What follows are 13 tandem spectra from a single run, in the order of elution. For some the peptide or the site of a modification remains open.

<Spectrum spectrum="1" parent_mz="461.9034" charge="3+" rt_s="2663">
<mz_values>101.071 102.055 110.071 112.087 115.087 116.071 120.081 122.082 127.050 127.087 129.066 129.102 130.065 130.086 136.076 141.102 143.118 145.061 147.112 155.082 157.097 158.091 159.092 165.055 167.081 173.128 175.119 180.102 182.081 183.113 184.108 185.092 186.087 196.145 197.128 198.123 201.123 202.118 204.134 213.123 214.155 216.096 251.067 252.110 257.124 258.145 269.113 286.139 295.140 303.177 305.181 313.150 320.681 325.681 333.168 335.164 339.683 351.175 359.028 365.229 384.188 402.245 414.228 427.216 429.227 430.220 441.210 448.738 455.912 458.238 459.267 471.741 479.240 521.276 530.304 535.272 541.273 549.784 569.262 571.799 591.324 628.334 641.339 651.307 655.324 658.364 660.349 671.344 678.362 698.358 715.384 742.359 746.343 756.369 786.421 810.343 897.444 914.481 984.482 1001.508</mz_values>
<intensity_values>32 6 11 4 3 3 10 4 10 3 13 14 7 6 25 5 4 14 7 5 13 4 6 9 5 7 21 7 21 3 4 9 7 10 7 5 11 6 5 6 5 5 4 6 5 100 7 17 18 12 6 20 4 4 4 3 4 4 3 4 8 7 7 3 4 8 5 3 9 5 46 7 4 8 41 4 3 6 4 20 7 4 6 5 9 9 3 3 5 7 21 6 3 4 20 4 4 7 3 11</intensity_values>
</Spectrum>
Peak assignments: 175.119 y1, 303.177 y2, 402.245 y3, 459.267 y4, 530.304 y5, 658.364 y6, 715.384 y7, 786.421 y8, 914.481 y9, 1001.508 y10, 549.784 y11^2+, 286.139 b2, 158.091 y1-NH3, 641.339 y6-NH3, 698.358 y7-NH3, 984.482 y10-NH3, 541.273 y11-NH3^2+, 651.307 b6-H2O, 145.061 a1, 258.145 a2, 257.124 int QAG, 295.140 int PSQ-H2O, 313.150 int PSQ, 384.188 int PSQA, 441.210 int PSQAG, 101.071 imm. Q, 112.087 imm. R-NH3
Peptide: (+57.02)-DLPSQAGQAGVQR [0.55] / D(+57.02)LPSQAGQAGVQR [0.15]
Observed mass: 1382.688 Da

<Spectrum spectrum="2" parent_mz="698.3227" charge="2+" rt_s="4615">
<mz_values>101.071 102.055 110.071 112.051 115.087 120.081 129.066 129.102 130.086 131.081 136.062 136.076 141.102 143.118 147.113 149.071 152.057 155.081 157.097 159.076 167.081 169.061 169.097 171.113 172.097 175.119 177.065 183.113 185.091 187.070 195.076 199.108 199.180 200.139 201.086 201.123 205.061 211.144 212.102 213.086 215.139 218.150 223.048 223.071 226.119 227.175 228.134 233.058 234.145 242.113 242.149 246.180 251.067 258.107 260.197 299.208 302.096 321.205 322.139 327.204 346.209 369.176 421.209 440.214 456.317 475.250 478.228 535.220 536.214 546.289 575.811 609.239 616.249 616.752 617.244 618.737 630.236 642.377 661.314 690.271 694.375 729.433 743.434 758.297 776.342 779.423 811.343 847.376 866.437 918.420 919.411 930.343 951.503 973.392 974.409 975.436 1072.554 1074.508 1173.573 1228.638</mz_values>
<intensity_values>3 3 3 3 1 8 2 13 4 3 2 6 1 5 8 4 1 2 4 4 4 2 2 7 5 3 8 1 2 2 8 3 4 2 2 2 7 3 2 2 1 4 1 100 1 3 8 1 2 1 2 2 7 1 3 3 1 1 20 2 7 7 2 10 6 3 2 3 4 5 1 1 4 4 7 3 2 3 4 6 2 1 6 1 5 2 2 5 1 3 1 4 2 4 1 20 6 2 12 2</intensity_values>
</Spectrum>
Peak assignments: 147.113 y1, 218.150 y2, 346.209 y4, 475.250 y5, 546.289 y6, 661.314 y7, 776.342 y8, 847.376 y9, 918.420 y10, 975.436 y11, 1074.508 y12, 1173.573 y13, 223.071 b2, 322.139 b3, 421.209 b4, 478.228 b5, 129.102 y1-H2O, 130.086 y1-NH3, 200.139 y2-H2O, 201.123 y2-NH3, 205.061 b2-H2O, 195.076 a2, 101.071 int GA-CO, 129.066 int GA, 143.118 int AV-CO, 157.097 int VG, 159.076 int AD-CO, 171.113 int AV, 187.070 int AD, 201.086 int AE, 228.134 int VGA, 258.107 int AAD, 302.096 int ADD, 327.204 int AVVG, 102.055 imm. E
Peptide: EAVVGAADDAEGAAK with a sodium ion in place of a proton (+21.982 Da); the site is not settled [0.90]
Observed mass: 1394.631 Da

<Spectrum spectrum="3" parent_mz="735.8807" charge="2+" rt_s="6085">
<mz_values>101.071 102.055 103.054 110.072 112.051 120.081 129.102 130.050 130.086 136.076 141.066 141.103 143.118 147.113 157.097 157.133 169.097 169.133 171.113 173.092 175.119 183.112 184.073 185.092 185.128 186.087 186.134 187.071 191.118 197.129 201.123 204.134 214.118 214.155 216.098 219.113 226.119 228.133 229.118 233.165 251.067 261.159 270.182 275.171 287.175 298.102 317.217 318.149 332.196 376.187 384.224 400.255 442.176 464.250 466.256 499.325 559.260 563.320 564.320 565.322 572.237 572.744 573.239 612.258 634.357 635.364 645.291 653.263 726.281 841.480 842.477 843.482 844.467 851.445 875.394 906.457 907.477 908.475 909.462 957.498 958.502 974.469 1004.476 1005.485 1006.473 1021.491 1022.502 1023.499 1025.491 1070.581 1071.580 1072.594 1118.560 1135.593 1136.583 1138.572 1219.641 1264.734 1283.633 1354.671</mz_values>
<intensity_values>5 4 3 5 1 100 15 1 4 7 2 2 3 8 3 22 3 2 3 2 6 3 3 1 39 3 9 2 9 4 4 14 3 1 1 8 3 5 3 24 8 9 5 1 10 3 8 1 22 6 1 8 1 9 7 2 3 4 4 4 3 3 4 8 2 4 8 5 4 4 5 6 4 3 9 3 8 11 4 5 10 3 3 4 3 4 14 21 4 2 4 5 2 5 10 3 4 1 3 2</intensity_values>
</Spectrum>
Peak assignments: 147.113 y1, 204.134 y2, 275.171 y3, 875.394 y8, 157.097 b2, 270.182 b3, 130.086 y1-NH3, 1354.671 y13-NH3, 129.102 a2
Peptide: VGLLNVPDW(+15.99)ADAGK [0.40]
Observed mass: 1469.747 Da

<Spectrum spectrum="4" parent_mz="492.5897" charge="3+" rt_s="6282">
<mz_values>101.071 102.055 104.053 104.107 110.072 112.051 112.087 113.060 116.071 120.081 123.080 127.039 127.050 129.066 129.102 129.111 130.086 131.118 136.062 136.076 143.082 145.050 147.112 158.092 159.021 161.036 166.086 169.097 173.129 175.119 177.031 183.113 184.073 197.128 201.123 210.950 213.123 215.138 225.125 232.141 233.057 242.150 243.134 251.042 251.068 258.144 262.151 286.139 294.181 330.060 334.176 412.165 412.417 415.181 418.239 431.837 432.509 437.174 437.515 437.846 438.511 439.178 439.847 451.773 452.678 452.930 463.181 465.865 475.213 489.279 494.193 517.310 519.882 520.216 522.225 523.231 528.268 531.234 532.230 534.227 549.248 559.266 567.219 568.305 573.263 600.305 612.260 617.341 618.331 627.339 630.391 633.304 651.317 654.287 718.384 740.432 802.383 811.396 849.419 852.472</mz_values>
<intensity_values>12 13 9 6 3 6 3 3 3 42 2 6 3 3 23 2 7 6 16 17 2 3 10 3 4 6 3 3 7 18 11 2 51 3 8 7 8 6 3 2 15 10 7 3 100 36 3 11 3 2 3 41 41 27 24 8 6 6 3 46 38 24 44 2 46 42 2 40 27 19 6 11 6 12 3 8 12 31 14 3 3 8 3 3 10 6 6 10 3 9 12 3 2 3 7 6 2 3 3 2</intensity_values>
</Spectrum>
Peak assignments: 175.119 y1, 262.151 y2, 418.239 y4, 489.279 y5, 617.341 y6, 718.384 y7, 849.419 y8, 286.139 b2, 415.181 b3, 528.268 b4, 627.339 b5, 158.092 y1-NH3, 600.305 y6-NH3, 258.144 a2, 101.071 imm. Q, 102.055 imm. E, 104.053 imm. M, 112.087 imm. R-NH3
Peptide: (+57.02)-DIELVMTQAGVSR [0.50] / D(+57.02)IELVMTQAGVSR [0.15]
Observed mass: 1474.747 Da

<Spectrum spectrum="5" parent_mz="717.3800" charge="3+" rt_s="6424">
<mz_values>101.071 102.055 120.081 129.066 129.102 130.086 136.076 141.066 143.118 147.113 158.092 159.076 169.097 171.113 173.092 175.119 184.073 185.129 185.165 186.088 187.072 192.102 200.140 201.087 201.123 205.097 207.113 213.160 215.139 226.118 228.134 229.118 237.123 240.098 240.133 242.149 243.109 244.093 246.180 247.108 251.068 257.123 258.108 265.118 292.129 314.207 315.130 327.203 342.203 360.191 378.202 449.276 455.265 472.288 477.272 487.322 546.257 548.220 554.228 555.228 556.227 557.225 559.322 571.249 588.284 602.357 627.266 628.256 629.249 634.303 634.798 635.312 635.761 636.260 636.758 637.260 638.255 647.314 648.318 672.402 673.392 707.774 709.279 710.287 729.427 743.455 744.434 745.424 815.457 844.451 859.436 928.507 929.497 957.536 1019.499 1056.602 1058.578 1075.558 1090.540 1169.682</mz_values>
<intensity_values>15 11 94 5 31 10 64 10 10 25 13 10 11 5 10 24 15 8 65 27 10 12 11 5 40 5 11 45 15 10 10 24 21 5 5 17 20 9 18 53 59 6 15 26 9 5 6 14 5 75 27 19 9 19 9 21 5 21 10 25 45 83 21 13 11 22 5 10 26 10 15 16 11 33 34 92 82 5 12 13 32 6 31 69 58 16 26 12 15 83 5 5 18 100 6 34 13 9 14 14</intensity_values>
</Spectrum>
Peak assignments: 147.113 y1, 246.180 y2, 487.322 y5, 602.357 y6, 673.392 y7, 744.434 y8, 815.457 y9, 929.497 y10, 213.160 b2, 327.203 b3, 455.265 b5, 129.102 y1-H2O, 130.086 y1-NH3, 928.507 b10-H2O, 1075.558 b11-H2O, 185.165 a2, 120.081 imm. F
Peptide: IVNAGFTGVSFGANAAAN(+0.98)GAIVK [0.98]
Monoisotopic mass: 2149.1168 Da | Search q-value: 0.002 | Observed mass: 2149.118 Da | Stretches of unproven order: I1-V2, A4-G5, F6-A13, G19-I21

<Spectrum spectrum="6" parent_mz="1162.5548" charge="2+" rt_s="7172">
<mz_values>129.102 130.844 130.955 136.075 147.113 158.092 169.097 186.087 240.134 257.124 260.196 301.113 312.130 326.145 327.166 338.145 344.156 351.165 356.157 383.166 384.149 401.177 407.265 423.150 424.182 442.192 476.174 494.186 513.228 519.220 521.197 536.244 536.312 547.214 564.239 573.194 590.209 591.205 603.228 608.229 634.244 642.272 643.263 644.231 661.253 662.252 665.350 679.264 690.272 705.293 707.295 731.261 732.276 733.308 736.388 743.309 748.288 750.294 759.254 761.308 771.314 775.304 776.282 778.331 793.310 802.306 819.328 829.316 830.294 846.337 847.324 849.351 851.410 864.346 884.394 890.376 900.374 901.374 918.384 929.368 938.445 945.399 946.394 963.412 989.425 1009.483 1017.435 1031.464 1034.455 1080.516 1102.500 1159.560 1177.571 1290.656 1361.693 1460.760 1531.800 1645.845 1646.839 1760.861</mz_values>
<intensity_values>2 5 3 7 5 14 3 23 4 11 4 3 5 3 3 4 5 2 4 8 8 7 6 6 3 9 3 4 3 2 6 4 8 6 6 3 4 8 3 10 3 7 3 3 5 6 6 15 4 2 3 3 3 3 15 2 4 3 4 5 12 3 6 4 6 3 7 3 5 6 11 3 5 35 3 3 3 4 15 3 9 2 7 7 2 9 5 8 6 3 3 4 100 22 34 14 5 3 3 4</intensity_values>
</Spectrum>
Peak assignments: 147.113 y1, 260.196 y2, 407.265 y3, 536.312 y4, 665.350 y5, 736.388 y6, 851.410 y7, 938.445 y8, 1009.483 y9, 1080.516 y10, 1177.571 y11, 1290.656 y12, 1361.693 y13, 1460.760 y14, 1531.800 y15, 1645.845 y16, 1760.861 y17, 186.087 b2, 257.124 b3, 344.156 b4, 401.177 b5, 564.239 b6, 679.264 b7, 793.310 b8, 864.346 b9, 963.412 b10, 1034.455 b11, 129.102 y1-H2O, 1159.560 y11-H2O, 326.145 b4-H2O, 383.166 b5-H2O, 661.253 b7-H2O, 775.304 b8-H2O, 776.282 b8-NH3, 846.337 b9-H2O, 847.324 b9-NH3, 945.399 b10-H2O, 946.394 b10-NH3, 1017.435 b11-NH3, 158.092 a2, 536.244 a6, 169.097 int PA, 240.134 int PAA, 301.113 int DNA, 327.166 int PAAS, 423.150 int SGYD, 442.192 int PAASD, 513.228 int PAASDA, 136.075 imm. Y, 1646.839 y16 13C
Peptide: (+57.02)-GAASGYDNAVALPAASDAEEFLK [0.50]
Observed mass: 2323.095 Da

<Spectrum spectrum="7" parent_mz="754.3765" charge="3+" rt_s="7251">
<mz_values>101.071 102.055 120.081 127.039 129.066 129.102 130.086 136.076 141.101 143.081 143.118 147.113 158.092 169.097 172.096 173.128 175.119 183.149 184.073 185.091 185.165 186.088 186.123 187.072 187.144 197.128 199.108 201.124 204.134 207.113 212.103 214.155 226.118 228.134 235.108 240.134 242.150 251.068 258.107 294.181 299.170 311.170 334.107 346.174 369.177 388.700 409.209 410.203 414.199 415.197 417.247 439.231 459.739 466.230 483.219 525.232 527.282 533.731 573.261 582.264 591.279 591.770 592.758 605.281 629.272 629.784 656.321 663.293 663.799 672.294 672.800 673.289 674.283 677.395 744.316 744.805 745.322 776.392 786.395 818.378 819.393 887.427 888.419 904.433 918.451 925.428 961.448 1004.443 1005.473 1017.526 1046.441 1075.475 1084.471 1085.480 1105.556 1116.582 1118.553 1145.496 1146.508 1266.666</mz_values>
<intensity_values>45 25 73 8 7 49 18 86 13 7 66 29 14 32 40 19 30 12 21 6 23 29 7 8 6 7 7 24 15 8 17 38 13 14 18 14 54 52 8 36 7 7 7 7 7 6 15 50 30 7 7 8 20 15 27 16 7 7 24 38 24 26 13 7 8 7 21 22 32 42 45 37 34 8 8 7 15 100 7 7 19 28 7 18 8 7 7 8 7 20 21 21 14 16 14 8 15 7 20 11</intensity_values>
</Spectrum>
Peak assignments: 147.113 y1, 294.181 y2, 409.209 y3, 466.230 y4, 776.392 y7, 388.700 y7^2+, 1017.526 y9, 129.066 b1, 186.088 b2, 299.170 b3, 414.199 b4, 527.282 b5, 656.321 b6, 1046.441 b10, 1145.496 b11, 129.102 y1-H2O, 130.086 y1-NH3, 887.427 y8-NH3, 925.428 b9-CH4SO, 101.071 a1, 158.092 a2, 311.170 int PNV, 334.107 int EGM(+15.99), 439.231 int QPNV, 483.219 int PNVGD, 102.055 imm. E, 120.081 imm. F
Peptide: (+57.02)-AGLDLEGM(+15.99)EGVVLQPNVGDFK [0.80] / AGLD(+57.02)LEGM(+15.99)EGVVLQPNVGDFK [0.05]
Observed mass: 2260.108 Da

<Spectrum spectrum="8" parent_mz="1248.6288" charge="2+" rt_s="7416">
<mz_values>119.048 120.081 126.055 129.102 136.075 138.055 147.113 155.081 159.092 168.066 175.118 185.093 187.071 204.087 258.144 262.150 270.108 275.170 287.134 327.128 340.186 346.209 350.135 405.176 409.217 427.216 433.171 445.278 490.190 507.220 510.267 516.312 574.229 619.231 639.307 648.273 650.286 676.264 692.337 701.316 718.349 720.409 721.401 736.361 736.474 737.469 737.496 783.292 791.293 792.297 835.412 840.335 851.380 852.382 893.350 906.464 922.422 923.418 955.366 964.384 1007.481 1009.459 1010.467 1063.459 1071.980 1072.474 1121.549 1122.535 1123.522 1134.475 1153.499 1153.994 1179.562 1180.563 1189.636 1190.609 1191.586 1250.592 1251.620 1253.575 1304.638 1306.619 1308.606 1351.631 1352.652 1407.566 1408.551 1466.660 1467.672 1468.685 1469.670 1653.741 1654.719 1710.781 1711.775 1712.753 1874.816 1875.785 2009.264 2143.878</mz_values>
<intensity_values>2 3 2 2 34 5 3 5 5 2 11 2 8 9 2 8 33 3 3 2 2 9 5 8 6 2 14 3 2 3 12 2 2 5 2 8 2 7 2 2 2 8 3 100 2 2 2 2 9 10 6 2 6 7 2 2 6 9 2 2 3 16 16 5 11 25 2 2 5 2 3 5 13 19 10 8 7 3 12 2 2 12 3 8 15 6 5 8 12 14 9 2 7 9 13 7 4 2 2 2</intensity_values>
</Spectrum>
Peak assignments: 147.113 y1, 275.170 y2, 346.209 y3, 445.278 y4, 516.312 y5, 720.409 y7, 906.464 y9, 1189.636 y12, 1304.638 y13, 185.093 b2, 427.216 b4, 1007.481 b9, 1191.586 b11, 1306.619 b12, 129.102 y1-H2O, 258.144 y2-NH3, 736.361 y15-NH3^2+, 340.186 int PLE, 120.081 imm. F
Peptide: SPLENLSEHLADPSVAN(+0.98)GFAVAQK at M+1 [0.90]
Monoisotopic mass: 2494.2340 Da | Observed mass: 2495.243 Da (M+1 peak) | Stretches of unproven order: S1-P2, L3-E4, N5-H9, L10-A11, P13-V15, A16-N17, G18-F19

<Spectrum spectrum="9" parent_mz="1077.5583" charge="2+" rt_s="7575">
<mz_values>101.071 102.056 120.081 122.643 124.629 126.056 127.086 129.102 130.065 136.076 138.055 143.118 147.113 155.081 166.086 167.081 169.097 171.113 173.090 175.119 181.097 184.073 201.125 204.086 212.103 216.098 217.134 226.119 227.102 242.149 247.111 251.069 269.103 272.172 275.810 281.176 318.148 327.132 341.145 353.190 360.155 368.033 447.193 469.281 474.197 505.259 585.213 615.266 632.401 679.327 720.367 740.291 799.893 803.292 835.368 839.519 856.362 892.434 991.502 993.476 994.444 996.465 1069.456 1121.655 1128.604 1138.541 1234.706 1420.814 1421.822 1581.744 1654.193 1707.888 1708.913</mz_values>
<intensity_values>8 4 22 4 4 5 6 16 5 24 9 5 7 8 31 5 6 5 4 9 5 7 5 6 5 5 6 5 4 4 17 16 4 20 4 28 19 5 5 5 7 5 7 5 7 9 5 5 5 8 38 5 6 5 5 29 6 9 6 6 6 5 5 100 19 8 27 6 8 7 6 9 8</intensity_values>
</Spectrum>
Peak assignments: 272.172 y2, 839.519 y7, 1121.655 y10, 247.111 b2, 318.148 b3, 447.193 b4, 803.292 b8-NH3, 101.071 imm. Q, 102.056 imm. E
Peptide: VM(+15.99)AENGDSVLPGQPLMIIRP at M+1 [0.70] / VM(+15.99)AEN(+0.98)GDSVLPGQPLMIIRP [0.15]
Observed mass: 2153.102 Da (M+1 peak)

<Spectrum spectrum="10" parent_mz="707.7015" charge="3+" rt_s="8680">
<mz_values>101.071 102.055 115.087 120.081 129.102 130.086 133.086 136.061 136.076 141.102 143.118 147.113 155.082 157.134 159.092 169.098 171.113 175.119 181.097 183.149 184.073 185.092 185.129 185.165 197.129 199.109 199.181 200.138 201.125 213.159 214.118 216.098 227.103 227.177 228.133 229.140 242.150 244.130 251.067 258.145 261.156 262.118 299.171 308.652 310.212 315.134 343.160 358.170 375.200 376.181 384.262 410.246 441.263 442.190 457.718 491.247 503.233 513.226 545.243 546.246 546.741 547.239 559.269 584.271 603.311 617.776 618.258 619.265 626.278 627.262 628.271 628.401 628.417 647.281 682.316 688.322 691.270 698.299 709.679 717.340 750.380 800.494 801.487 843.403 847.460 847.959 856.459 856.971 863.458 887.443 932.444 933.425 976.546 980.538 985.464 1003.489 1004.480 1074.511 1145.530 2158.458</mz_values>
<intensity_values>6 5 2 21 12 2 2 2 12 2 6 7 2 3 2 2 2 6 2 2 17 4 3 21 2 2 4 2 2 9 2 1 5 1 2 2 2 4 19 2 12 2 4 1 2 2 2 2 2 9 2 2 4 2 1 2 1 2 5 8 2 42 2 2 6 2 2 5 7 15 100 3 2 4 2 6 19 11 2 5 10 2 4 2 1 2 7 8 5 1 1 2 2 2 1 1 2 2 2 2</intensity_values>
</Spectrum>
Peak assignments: 147.113 y1, 261.156 y2, 376.181 y3, 603.311 y5, 750.380 y6, 863.458 y7, 976.546 y8, 213.159 b2, 491.247 b4, 717.340 b6, 932.444 b8, 1003.489 b9, 1074.511 b10, 1145.530 b11, 129.102 y1-H2O, 130.086 y1-NH3, 244.130 y2-NH3, 358.170 y3-H2O, 985.464 b9-H2O, 185.165 a2, 214.118 int AAA, 343.160 int NIN(+0.98), 375.200 int IFN, 442.190 int PESQ, 584.271 int PESQAA, 101.071 imm. Q, 102.055 imm. E, 120.081 imm. F, 136.076 imm. Y
Peptide: LVYDPESQAAALIFNIN(+0.98)NK [0.75] / LVYDPESQAAALIFN(+0.98)INNK [0.25]
Observed mass: 2120.083 Da

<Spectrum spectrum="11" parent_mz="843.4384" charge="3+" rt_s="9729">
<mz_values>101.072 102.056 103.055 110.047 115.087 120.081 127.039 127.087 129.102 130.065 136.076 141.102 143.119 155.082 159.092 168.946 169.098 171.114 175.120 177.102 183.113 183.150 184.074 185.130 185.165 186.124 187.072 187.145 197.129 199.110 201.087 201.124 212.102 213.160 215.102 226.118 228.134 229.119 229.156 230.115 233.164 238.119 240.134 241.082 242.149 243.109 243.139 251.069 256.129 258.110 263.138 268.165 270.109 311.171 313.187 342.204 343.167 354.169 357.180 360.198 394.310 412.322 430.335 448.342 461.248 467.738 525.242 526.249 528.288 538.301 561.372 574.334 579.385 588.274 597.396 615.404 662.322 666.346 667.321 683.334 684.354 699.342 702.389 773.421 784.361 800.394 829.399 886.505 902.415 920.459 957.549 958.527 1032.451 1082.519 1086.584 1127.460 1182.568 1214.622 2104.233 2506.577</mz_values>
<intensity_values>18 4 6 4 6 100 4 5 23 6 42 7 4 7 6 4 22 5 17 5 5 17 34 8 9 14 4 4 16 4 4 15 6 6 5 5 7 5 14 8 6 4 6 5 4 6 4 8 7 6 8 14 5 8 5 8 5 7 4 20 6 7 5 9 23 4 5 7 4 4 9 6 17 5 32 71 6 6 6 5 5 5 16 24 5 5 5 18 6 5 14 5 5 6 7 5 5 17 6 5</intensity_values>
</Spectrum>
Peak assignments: 175.120 y1, 360.198 y3, 461.248 y4, 574.334 y5, 702.389 y6, 773.421 y7, 886.505 y8, 957.549 y9, 1086.584 y10, 1214.622 y23^2+, 213.160 b2, 342.204 b3, 684.354 b6, 343.167 y3-NH3, 666.346 b6-H2O, 667.321 b6-NH3, 185.165 a2, 313.187 int LAQ, 101.072 imm. Q, 102.056 imm. E
Peptide: VLELDNIADGSSVQEALAQITGQR at M+1 [0.99]
Monoisotopic mass: 2526.2926 Da | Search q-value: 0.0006 | Observed mass: 2527.293 Da (M+1 peak) | Stretches of unproven order: L4-N6, I7-Q14, G22-Q23

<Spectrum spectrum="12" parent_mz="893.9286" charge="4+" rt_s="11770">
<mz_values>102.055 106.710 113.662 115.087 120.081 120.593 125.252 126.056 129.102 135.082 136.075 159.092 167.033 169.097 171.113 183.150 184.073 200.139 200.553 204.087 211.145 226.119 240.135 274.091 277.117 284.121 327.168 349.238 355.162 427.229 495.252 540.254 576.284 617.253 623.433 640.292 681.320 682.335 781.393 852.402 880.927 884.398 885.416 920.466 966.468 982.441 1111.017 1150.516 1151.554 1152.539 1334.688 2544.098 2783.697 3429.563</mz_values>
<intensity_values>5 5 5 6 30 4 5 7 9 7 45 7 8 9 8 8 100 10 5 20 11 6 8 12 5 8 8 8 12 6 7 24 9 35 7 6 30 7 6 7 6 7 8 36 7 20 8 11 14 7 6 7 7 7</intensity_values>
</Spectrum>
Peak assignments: 920.466 y8, 1150.516 y10, 327.168 b4, 495.252 b6, 681.320 b8, 982.441 b11, 129.102 y1-H2O, 3429.563 y34-H2O, 284.121 int PGE, 617.253 int PGEAFD, 102.055 imm. E, 120.081 imm. F, 136.075 imm. Y
Peptide: (+26.02)-VSGGPAGEVSDPLYPGEAFDPLGLADDPDTFAELK [0.30]
Observed mass: 3571.685 Da

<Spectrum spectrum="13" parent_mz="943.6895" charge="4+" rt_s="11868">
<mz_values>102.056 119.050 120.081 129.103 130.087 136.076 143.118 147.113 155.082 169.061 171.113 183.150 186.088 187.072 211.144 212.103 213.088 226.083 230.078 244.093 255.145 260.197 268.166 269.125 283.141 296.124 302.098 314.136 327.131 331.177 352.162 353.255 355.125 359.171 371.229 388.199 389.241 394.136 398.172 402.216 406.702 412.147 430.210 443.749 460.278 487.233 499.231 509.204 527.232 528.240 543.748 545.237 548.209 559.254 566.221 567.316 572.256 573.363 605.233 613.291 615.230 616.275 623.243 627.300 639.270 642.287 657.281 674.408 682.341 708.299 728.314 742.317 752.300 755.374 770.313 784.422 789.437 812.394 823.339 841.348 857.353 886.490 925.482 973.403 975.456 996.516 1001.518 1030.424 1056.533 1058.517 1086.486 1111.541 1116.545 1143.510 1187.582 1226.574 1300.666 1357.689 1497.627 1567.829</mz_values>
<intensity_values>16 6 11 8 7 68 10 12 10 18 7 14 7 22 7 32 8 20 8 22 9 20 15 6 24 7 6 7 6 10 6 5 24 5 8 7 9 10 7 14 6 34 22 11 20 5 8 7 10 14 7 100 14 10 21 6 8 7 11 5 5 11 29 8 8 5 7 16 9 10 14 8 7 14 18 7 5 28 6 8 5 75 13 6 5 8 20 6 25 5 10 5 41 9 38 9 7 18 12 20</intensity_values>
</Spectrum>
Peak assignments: 147.113 y1, 260.197 y2, 389.241 y3, 460.278 y4, 573.363 y5, 674.408 y6, 789.437 y7, 886.490 y8, 443.749 y8^2+, 1001.518 y9, 1116.545 y10, 1187.582 y11, 1300.666 y12, 1357.689 y13, 1567.829 y15, 784.422 y15^2+, 1056.533 y21^2+, 169.061 b2, 226.083 b3, 355.125 b4, 412.147 b5, 509.204 b6, 566.221 b7, 623.243 b8, 770.313 b9, 841.348 b10, 1497.627 b16, 129.103 y1-H2O, 130.087 y1-NH3, 371.229 y3-H2O, 394.136 b5-H2O, 548.209 b7-H2O, 605.233 b8-H2O, 752.300 b9-H2O, 823.339 b10-H2O, 327.131 a4, 742.317 a9, 143.118 int LG-CO, 155.082 int GP, 171.113 int LG, 183.150 int PL-CO, 186.088 int GQ, 187.072 int GE, 211.144 int PL, 212.103 int GPG, 213.088 int DP, 230.078 int DN, 244.093 int QD, 268.166 int PLG, 269.125 int GPGG, 283.141 int PGGA, 296.124 int PDT-H2O, 302.098 int ADD, 314.136 int PDT, 359.171 int PGGF, 430.210 int PGGFA, 545.237 int PGGAFD, 559.254 int PGGFAE, 567.316 int PLGLAD, 627.300 int PDTLAE, 102.056 imm. E, 120.081 imm. F, 136.076 imm. Y
Peptide: AN(-17.03)GEGPGGFAEGQDNLYPGGAFDPLGLADDPDTLAELK [0.65]
Observed mass: 3770.729 Da

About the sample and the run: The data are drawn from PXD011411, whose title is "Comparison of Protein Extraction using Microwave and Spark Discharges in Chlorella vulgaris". The sample was taken from Chlorella vulgaris. The study compares protein extraction from the green alga Chlorella vulgaris by classical microwave treatment and by a self-developed spark discharge (plasma), and looks at protein modifications to judge which method is gentler. Proteins were recovered from the supernatant and the pellet, processed either directly after treatment or after 2 h incubation on ice. Experimental condition: material: whole cells; treatment: spark discharge; extract: pellet; time: directly processed. Peptides were produced with trypsin as the protease. Run on Q Exactive, fragmented with HCD.